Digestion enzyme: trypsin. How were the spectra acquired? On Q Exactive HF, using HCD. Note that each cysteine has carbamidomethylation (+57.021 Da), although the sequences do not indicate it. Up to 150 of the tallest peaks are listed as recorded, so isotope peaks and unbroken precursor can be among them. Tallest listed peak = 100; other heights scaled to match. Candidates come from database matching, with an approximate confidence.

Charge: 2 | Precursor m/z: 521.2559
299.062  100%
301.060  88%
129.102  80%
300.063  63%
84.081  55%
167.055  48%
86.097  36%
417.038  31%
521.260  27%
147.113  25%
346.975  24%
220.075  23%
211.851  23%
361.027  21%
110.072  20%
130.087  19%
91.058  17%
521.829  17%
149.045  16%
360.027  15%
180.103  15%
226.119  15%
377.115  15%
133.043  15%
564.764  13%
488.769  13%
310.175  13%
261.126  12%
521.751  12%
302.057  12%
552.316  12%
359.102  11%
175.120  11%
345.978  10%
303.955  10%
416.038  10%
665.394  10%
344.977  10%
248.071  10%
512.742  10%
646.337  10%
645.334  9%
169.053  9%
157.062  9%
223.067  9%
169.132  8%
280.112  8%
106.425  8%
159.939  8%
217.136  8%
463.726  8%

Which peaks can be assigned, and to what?
- 147.113: y1
- 310.175: y2
- 552.316: y4
- 665.394: y5
- 248.071: b2
- 377.115: b3
- 129.102: y1-H2O
- 130.087: y1-NH3
- 359.102: b3-H2O
- 133.043: a1
- 220.075: a2
- 512.742: precursor-NH3 2+
- 521.260: precursor 2+
- 84.081: imm K-NH3
- 86.097: imm L/I

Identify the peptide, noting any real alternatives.
CSEINKYK
How sure: 99%